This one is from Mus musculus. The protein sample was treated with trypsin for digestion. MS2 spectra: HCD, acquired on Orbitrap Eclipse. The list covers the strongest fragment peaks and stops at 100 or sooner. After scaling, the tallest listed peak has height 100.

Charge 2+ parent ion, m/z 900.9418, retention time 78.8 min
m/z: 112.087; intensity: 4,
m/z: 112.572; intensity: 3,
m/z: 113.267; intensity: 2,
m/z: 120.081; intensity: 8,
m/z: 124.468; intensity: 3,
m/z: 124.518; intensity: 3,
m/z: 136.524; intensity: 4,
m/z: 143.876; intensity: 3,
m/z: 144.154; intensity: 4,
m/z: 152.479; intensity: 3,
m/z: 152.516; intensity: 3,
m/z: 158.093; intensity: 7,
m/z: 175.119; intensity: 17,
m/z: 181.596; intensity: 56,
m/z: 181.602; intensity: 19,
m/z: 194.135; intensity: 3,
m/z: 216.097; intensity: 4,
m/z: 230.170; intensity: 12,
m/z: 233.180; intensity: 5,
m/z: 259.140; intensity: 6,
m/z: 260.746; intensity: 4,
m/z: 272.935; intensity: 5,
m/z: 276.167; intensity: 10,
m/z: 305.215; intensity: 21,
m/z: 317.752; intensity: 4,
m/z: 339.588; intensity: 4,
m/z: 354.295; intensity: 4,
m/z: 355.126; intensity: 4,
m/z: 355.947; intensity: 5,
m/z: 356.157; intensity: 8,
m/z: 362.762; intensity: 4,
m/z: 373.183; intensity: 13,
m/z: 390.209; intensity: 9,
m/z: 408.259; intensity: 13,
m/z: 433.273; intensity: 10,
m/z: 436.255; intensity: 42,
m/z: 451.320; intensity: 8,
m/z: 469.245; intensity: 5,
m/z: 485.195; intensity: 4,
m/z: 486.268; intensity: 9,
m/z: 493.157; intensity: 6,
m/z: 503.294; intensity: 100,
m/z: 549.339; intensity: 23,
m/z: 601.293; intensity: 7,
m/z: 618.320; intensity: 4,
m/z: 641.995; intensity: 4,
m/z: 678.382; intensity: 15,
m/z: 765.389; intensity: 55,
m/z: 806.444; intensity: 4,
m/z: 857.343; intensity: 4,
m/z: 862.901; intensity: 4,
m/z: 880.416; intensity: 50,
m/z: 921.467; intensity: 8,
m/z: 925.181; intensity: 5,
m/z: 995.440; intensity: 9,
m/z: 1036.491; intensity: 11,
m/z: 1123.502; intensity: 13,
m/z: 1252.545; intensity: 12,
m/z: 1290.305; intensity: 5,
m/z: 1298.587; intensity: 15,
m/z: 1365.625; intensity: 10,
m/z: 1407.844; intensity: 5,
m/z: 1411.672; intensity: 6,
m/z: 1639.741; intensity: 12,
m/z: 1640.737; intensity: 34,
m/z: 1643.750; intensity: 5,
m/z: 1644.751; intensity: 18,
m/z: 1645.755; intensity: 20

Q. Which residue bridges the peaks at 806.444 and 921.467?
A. The gap equals 115.023 and corresponds to aspartate (D), which has a residue mass of 115.027.

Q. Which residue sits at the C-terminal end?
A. Residue: arginine (R).

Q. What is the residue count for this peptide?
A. Its length is 12 residues.

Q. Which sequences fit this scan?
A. [TMTpro]-MIEQDDFDINTR
Posterior probability: 99%
Alternative assignments: nothing close

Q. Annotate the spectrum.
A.
112.09,imm. R-17
120.08,imm. F
158.09,y1-17
175.12,y1
216.10,internal NT
259.14,y2-17
276.17,y2
305.22,cleaved tag
373.18,y3-17
390.21,y3
408.26,a1
436.26,b1
486.27,y4-17
493.16,internal DDFD
503.29,y4
549.34,b2
601.29,y5-17
618.32,y5
678.38,b3
765.39,y6
806.44,b4
880.42,y7
921.47,b5
995.44,y8
1036.49,b6
1123.50,y9
1252.55,y10
1298.59,b8
1365.63,y11
1411.67,b9

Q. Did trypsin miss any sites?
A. None were missed.